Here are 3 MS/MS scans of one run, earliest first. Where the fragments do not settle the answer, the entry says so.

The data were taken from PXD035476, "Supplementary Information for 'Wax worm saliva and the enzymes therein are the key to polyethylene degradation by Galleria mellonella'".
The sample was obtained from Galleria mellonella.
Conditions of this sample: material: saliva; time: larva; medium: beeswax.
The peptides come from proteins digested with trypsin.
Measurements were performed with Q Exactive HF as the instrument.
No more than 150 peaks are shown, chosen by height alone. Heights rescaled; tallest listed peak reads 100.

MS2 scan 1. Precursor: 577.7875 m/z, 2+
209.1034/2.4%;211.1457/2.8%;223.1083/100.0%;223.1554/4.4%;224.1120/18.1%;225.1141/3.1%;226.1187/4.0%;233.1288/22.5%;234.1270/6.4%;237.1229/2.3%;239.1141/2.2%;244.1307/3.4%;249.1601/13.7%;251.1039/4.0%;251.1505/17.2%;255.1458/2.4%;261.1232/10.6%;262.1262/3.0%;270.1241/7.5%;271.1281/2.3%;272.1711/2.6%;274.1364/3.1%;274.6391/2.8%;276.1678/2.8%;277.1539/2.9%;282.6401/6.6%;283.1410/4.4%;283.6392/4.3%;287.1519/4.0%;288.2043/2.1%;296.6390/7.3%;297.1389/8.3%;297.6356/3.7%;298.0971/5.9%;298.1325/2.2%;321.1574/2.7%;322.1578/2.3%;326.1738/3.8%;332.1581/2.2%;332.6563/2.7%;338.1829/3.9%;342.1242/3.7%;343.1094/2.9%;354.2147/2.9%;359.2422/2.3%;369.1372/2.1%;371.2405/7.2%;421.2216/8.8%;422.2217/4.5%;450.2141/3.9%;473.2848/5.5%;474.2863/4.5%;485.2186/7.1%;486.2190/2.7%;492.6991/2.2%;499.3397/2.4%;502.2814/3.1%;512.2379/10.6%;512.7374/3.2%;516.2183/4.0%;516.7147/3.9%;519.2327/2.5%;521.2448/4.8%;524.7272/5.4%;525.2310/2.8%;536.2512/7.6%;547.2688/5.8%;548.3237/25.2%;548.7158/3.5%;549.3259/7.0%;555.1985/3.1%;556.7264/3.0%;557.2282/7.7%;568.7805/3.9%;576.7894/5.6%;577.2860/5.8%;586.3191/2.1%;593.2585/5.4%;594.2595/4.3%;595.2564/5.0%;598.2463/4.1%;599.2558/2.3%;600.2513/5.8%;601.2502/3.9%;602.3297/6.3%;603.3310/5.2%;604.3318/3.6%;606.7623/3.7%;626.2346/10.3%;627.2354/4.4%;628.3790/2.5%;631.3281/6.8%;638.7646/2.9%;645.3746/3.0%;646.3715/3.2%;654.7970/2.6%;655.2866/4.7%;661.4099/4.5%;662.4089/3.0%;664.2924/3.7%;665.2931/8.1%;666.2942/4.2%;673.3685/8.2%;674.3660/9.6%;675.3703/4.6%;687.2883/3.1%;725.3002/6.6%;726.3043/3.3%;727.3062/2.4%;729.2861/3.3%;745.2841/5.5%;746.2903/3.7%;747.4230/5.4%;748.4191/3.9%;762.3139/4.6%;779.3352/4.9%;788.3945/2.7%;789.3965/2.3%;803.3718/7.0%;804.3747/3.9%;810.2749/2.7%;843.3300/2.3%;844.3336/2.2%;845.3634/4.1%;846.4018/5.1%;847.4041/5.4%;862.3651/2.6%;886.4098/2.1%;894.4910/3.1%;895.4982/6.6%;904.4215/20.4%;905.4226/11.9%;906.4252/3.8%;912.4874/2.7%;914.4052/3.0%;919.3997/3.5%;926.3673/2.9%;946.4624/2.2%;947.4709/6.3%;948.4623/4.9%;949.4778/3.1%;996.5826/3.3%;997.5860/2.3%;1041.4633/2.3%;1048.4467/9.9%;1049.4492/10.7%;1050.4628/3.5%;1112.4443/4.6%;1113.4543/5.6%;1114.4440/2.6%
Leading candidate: LHTGDEMPVR, high
Explained intensity: 13% | Protein: Basic juvenile hormone-suppressible protein 1 (LOC113509921, A0A6J1WF64) | Specificity: one end was not made by the enzyme
Fragment annotation: a2+ = 223.16 | b2+ = 251.15 | y3-NH3+ = 354.21 | y3+ = 371.24 | y4+ = 502.28 | y9-H2O++ = 512.24 | y9-H2O++ isotope = 512.74 | y9++ = 521.24 | precursor-H2O++ = 568.78 | y5+ = 631.33 | y7+ = 803.37 | y7+ isotope = 804.37 | y8-H2O+ = 886.41 | y8+ = 904.42 | y8+ isotope = 905.42 | y8+ 2nd isotope = 906.43

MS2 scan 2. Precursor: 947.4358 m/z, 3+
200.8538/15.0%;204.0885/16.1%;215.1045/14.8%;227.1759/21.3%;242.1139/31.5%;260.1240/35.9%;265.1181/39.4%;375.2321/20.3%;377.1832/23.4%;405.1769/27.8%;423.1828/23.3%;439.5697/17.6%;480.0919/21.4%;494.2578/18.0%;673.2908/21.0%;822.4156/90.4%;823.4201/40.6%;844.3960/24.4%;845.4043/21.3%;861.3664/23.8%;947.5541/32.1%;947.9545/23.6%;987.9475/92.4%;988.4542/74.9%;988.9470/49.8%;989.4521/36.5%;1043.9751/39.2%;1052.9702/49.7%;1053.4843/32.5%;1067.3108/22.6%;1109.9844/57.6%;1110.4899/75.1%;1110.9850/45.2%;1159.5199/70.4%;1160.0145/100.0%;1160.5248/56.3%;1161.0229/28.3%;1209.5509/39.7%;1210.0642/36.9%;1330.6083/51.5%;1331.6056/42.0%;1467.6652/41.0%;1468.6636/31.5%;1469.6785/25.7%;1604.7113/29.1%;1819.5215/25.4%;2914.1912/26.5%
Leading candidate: TGTYVVDEPC(cam)LHHSC(cam)TSVYTVSGNR selected as M+1, high
Explained intensity: 56% | Protein: Uncharacterized protein LOC113510482 (LOC113510482, A0A6J1WG68)
Fragment annotation: int. VD = 215.10 | b3-H2O+ = 242.11 | b3+ = 260.12 | int. TY = 265.12 | b4-H2O+ = 405.18 | b4+ = 423.18 | y17++ = 987.95 | y17++ isotope = 988.45 | y19++ = 1109.98 | y19++ isotope = 1110.49 | y19++ 2nd isotope = 1110.99 | y20++ = 1159.52 | y20++ isotope = 1160.01 | y20++ 2nd isotope = 1160.52 | y20++ 3rd isotope = 1161.02 | y12+ = 1330.61 | y12+ isotope = 1331.61 | y13+ = 1467.67 | y13+ isotope = 1468.66 | y13+ 2nd isotope = 1469.68 | y14+ = 1604.71

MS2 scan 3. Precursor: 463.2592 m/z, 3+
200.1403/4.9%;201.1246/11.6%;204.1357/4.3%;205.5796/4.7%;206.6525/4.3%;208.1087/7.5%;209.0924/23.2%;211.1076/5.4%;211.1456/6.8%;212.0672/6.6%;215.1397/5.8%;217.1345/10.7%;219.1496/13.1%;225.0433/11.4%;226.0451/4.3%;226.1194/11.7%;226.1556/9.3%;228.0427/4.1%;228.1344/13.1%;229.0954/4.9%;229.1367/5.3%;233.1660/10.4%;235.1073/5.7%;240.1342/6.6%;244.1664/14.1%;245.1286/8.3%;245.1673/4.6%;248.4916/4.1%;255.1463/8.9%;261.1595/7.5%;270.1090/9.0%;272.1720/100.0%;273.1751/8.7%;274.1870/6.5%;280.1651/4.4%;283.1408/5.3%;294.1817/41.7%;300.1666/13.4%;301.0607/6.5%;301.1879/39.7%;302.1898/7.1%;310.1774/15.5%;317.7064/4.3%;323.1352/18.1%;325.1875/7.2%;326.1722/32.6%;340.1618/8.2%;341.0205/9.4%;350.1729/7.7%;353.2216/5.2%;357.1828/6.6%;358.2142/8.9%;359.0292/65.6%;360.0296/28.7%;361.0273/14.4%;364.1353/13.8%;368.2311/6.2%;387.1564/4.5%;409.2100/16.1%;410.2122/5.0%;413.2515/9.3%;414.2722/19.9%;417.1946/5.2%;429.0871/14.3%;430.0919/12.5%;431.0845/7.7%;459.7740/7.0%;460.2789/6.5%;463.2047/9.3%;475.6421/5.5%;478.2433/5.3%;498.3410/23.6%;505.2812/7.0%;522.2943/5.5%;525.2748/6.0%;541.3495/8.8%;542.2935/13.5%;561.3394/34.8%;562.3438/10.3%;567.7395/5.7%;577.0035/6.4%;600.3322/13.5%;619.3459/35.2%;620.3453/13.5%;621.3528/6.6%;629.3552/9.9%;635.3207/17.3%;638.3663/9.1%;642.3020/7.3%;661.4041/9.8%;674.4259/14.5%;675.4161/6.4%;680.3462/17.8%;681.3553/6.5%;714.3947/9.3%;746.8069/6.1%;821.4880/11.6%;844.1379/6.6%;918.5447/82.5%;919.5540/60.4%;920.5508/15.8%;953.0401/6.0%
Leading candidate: NK(cam)IEINPIDFK, low; alternatively (cam)-NKIEINPIDFK, very low
The peaks do not settle the modification site.
Fragment annotation (top candidate): a2+ = 272.17 | a2+ isotope = 273.18 | b2-NH3+ = 283.14 | y2+ = 294.18 | b2+ = 300.17 | y5++ = 310.18 | int. INP = 325.19 | int. PID = 326.17 | y3+ = 409.21 | y3+ isotope = 410.21 | b3+ = 413.25 | y4+ = 522.29 | b4+ = 542.29 | y5+ = 619.35 | y5+ isotope = 620.35 | y5+ 2nd isotope = 621.35